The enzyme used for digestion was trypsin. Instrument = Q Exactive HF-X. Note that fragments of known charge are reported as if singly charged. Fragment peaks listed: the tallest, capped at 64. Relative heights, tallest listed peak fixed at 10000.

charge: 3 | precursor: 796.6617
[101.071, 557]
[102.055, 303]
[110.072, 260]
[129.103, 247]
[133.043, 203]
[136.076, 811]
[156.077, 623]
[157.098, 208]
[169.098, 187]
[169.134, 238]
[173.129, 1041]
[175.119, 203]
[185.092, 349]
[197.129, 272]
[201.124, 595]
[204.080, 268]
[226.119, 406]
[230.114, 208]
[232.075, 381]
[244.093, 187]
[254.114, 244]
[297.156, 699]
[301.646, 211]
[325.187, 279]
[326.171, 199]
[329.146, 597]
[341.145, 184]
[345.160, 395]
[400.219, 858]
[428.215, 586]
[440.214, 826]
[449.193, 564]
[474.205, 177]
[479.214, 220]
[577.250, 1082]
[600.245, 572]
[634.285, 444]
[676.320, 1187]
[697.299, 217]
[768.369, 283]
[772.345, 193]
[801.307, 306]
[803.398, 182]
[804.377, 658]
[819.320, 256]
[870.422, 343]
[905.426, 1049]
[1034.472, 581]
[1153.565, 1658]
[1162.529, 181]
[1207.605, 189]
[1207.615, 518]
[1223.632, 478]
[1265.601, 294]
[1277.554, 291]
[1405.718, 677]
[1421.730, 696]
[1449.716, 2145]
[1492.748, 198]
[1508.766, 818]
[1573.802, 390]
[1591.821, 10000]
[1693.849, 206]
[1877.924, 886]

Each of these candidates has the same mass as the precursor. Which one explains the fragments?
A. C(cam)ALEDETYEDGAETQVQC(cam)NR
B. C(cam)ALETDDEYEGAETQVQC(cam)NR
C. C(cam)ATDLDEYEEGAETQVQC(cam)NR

Best fit: A

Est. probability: 99%
Identified fragments:
m/z 101.071: Q immonium
m/z 102.055: E immonium
m/z 133.043: a1
m/z 136.076: Y immonium
m/z 175.119: y1
m/z 204.080: a2
m/z 232.075: b2
m/z 244.093: internal DGA
m/z 345.160: b3
m/z 449.193: y3
m/z 474.205: b4
m/z 577.250: y4
m/z 676.320: y5
m/z 801.307: b7-H2O
m/z 804.377: y6
m/z 819.320: b7
m/z 905.426: y7
m/z 1034.472: y8
m/z 1162.529: y10
m/z 1277.554: y11